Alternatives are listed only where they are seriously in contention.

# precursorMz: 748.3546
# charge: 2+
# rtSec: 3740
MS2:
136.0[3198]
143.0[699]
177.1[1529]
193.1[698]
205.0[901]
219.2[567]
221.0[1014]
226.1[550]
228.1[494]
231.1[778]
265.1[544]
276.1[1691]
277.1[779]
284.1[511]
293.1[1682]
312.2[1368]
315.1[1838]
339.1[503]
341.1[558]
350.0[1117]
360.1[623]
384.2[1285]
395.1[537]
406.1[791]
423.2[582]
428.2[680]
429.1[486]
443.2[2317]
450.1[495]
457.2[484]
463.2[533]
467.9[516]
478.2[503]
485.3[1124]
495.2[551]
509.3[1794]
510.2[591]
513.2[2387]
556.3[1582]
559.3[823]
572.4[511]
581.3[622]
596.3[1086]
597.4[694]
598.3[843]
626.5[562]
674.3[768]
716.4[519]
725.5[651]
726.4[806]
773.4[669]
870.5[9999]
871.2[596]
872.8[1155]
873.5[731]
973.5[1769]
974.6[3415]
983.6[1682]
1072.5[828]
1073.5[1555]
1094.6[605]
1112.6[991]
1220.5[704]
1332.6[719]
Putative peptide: YGYEIPVDMLC(+57.02)K(+8.01)
Estimated confidence: 99%
Runners-up: nothing close
PTMs: carbamidomethylation on C11 and a heavy SILAC label on K12
Elemental formula: C61[13C]6H102N12[15N]2O20S2
Monoisotopic mass: 1494.6978 Da
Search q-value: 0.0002
Protein: Proteasome subunit alpha type-6 (PSMA6, P60900)
Protein positions: 105-116
Neutral mass: 1494.695 Da
Peak assignments:
315.1  y2
428.2  y3
559.3  y4
674.3  y5
773.4  y6
870.5  y7
983.6  y8
1112.6  y9
1332.6  y11
221.0  b2
384.2  b3
513.2  b4
1094.6  y9-H2O
495.2  b4-H2O
193.1  a2
485.3  a4
598.3  a5

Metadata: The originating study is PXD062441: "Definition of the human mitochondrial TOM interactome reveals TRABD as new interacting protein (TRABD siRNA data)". Taxonomy: Homo sapiens. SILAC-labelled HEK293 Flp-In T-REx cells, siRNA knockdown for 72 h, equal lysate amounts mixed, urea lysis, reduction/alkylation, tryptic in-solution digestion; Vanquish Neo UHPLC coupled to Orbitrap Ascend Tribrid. The proteins underwent trypsin digestion. Spectra were recorded on Orbitrap Ascend using HCD fragmentation. Fragment tolerance: 0.5 m/z.